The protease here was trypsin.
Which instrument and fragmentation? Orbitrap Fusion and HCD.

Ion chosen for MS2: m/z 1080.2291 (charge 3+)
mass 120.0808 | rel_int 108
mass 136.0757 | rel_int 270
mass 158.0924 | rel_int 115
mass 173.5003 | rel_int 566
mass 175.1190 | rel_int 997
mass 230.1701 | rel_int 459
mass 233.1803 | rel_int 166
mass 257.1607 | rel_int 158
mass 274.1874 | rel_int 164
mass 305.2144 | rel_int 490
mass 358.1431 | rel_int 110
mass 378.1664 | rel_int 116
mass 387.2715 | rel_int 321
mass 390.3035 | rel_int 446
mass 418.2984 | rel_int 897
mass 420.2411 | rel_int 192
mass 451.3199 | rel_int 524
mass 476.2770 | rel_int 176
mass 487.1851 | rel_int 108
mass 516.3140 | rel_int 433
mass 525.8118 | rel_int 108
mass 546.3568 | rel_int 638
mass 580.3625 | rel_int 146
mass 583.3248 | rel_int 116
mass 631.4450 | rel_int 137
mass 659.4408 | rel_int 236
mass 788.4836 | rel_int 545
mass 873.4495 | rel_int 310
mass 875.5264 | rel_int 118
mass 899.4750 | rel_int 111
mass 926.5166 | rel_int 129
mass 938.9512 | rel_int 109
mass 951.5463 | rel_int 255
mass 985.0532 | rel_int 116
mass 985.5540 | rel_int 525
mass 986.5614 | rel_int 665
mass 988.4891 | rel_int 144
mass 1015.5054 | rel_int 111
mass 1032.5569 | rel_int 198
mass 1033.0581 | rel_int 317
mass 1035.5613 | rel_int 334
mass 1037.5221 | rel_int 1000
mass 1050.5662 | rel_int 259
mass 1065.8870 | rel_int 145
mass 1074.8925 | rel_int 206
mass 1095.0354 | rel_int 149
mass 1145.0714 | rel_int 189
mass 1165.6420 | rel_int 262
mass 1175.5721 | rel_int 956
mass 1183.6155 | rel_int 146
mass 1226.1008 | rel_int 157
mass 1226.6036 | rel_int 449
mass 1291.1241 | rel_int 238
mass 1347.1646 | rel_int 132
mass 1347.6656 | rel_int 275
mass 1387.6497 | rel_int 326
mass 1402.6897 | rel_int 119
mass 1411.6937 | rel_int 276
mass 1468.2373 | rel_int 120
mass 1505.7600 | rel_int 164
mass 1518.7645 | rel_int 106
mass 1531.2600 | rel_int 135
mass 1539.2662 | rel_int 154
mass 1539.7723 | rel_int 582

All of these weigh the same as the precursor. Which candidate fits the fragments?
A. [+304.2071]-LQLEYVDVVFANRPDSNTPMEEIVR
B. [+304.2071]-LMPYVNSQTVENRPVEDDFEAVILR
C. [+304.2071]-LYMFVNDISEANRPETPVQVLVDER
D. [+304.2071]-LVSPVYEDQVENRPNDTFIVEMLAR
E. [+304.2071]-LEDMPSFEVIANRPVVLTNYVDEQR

The answer is A. Matched b and y ions by option: 20 for A, 2 for B, 3 for C, 2 for D and 2 for E.

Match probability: 99%
Ions assigned: imm(F) (120.0808) | imm(Y) (136.0757) | y1-NH3 (158.0924) | y1 (175.1190) | y2-NH3 (257.1607) | y2 (274.1874) | cleaved tag (305.2144) | int(PME) (358.1431) | int(YVD) (378.1664) | y3 (387.2715) | a1 (390.3035) | b1 (418.2984) | int(PMEE) (487.1851) | y4 (516.3140) | b2 (546.3568) | a3 (631.4450) | b3 (659.4408) | b4 (788.4836) | y7 (873.4495) | b13^2+ (926.5166) | b5 (951.5463) | b15^2+ (1032.5569) | b15^2+ isotope (1033.0581) | y18^2+ (1037.5221) | y19^2+ (1095.0354) | b7 (1165.6420) | y10 (1175.5721) | b18^2+ (1183.6155) | y21^2+ (1226.1008) | y21^2+ isotope (1226.6036) | y23^2+ (1347.1646) | y23^2+ isotope (1347.6656) | y12 (1387.6497) | y24-NH3^2+ (1402.6897)